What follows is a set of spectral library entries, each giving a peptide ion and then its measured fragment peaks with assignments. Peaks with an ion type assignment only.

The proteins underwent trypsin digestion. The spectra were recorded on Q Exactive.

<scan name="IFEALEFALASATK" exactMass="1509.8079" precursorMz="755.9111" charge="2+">
<mz>233.16 261.16 937.49 348.15 277.12 461.24 808.46 1121.61 1250.65 1050.57 390.20 406.23 477.26 590.35 661.38 314.17 248.16 201.08 185.13 249.12 243.13 173.09</mz>
<intensity>100 73 50 40 38 38 36 33 32 30 30 28 25 20 19 12 12 12 7 7 6 5</intensity>
<assignment>"a2" "b2" "y9" "int FEA" "int FE" "b4" "y8" "y11" "y12" "y10" "b3" "y4" "y5" "y6" "y7" "int EAL" "y2" "int EA" "int AL" "int FE-CO" "int LE" "int AT"</assignment>
</scan>
Confidence in the match: almost certain, 99%

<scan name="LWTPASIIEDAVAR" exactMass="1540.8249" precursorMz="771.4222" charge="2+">
<mz>1141.61 300.17 773.41 973.52 1242.67 660.33 272.18 416.26 1044.56 886.49 256.13 175.12 252.13 571.31 531.28 169.10 401.21 171.11 159.09 613.33 238.12 270.14 183.11 199.11 369.21 612.83 243.13 181.10 201.12</mz>
<intensity>100 61 46 38 29 27 25 22 22 17 14 14 13 13 11 11 10 6 5 5 5 5 5 4 4 4 3 3 3</intensity>
<assignment>"y11" "b2" "y7" "y9" "y12" "y6" "a2" "y4" "y10" "y8" "int PAS" "y1" "int TPA-H2O" "y11(2+)" "y5" "int PA" "b3" "int AV" "imm. W" "y12-H2O(2+) isotope" "int PAS-H2O" "int TPA" "int SI-H2O" "int TP" "int PASI" "y12-H2O(2+)" "int IE" "int TP-H2O" "int SI"</assignment>
</scan>
Confidence in the match: almost certain, 99%

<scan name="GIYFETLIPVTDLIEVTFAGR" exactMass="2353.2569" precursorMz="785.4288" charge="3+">
<mz>779.40 551.29 650.36 413.20 892.47 1418.77 526.28 450.24 169.13 806.40 1417.76 334.17 303.17 175.12 639.36 197.13 283.14 937.49 761.38 298.17 201.12 215.14 171.11 227.17 311.14</mz>
<intensity>100 66 53 52 45 30 26 26 26 23 22 21 13 13 11 10 10 9 9 9 9 8 7 6 6</intensity>
<assignment>"y7" "y5" "y6" "int PVTD" "y8" "y13 isotope" "int PVTDL" "y4" "int PV-CO" "b7-H2O" "y13" "b3" "y3" "y1" "int PVTDLI" "int PV" "int YF-CO" "b8" "y7-H2O" "int PVT" "int VT" "int TL" "b2" "int LI" "int YF"</assignment>
</scan>
Confidence in the match: almost certain, 99%